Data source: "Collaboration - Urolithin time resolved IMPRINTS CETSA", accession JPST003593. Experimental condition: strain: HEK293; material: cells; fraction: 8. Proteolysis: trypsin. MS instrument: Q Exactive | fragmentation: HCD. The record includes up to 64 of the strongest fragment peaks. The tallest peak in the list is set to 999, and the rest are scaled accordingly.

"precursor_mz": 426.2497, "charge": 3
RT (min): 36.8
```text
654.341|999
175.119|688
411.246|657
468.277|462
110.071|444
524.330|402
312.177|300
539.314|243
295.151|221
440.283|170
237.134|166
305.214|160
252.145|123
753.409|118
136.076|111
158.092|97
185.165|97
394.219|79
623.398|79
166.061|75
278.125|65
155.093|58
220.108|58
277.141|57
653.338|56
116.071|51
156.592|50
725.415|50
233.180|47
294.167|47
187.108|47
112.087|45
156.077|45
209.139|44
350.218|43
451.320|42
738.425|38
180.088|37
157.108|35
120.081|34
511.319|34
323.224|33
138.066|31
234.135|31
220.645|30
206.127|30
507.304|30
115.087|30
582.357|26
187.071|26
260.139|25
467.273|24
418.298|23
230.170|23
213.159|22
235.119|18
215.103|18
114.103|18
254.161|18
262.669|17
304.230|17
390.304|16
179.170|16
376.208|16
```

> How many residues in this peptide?
Length: 8 residues.

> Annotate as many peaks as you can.
175.119 is y1 | 312.177 is y2 | 156.592 is y2^2 | 411.246 is y3 | 206.127 is y3^2 | 524.330 is y4 | 262.669 is y4^2 | 623.398 is y5 | 738.425 is y6 | 468.277 is b1 | 539.314 is b2 | 654.341 is b3 | 753.409 is b4 | 157.108 is y1-H2O | 158.092 is y1-NH3 | 294.167 is y2-H2O | 295.151 is y2-NH3 | 394.219 is y3-NH3 | 507.304 is y4-NH3 | 440.283 is a1 | 511.319 is a2 | 725.415 is a4 | 185.165 is internal-VI-CO | 187.071 is internal-AD | 187.108 is internal-DV-CO | 209.139 is internal-VH-CO | 213.159 is internal-VI | 215.103 is internal-DV | 237.134 is internal-VH | 350.218 is internal-IVH | 110.071 is imm. H | 112.087 is imm. R-NH3 | 136.076 is imm. Y | 305.214 is tag ion

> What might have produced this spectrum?
(tmtpro)-YADVIVHR
Conf.: 0.99

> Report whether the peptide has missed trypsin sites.
Missed cleavages: none.

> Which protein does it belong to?
Exosome complex exonuclease RRP44 (DIS3, Q9Y2L1), residues 782 to 789.

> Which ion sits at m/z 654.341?
Peak at m/z 654.341, assigned b3: the first 3 residues (YAD), charge 1+.